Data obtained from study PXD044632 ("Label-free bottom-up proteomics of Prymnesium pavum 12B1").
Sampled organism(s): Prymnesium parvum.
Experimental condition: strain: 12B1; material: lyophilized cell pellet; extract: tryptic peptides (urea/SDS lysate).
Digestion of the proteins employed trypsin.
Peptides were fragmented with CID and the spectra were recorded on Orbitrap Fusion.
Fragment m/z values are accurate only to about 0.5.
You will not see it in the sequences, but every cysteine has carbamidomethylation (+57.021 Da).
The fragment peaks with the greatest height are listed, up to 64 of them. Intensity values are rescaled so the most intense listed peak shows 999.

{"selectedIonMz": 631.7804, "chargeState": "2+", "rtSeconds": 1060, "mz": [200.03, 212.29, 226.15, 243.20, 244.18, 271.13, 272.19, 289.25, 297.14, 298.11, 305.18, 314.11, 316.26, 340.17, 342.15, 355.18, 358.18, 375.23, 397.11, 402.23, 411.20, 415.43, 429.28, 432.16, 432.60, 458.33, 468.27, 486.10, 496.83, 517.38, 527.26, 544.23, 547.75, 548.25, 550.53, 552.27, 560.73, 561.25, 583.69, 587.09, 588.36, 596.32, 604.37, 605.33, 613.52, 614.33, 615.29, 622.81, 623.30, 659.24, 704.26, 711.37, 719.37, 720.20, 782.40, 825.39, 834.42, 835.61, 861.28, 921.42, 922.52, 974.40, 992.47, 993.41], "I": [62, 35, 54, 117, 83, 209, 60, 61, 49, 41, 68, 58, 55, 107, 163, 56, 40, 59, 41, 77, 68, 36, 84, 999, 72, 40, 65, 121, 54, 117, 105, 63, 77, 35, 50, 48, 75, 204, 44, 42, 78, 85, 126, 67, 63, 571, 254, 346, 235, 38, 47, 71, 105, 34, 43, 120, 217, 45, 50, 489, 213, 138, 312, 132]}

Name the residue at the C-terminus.
Arginine, symbol R.

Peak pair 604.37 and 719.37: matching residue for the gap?
The gap amounts to 115.00; the matching residue is aspartate (D) at residue mass 115.03.

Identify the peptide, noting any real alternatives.
  AAGAASDDSDINR (near certain, 99%)

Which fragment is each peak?
243.20  a4
271.13  b4
289.25  y2
342.15  b5
402.23  y3
411.20  b6-H2O
429.28  b6
496.83  y9(2+)
517.38  y4
544.23  b7
596.32  y12(2+)
604.37  y5
622.81  parent-H2O(2+)
659.24  b8
719.37  y6
720.20  y6 iso1
834.42  y7
835.61  y7 iso1
861.28  b10
921.42  y8
922.52  y8 iso1
974.40  b11
992.47  y9
993.41  y9 iso1

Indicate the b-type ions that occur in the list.
b4, b5, b6, b7, b8, b10 and b11.

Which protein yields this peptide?
N-acylglucosamine 2-epimerase (AB1Y20_012223, A0AB34IQM0), residues 158 to 170.

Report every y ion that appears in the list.
y2, y3, y4, y5, y6, y7, y8, y9 and y12.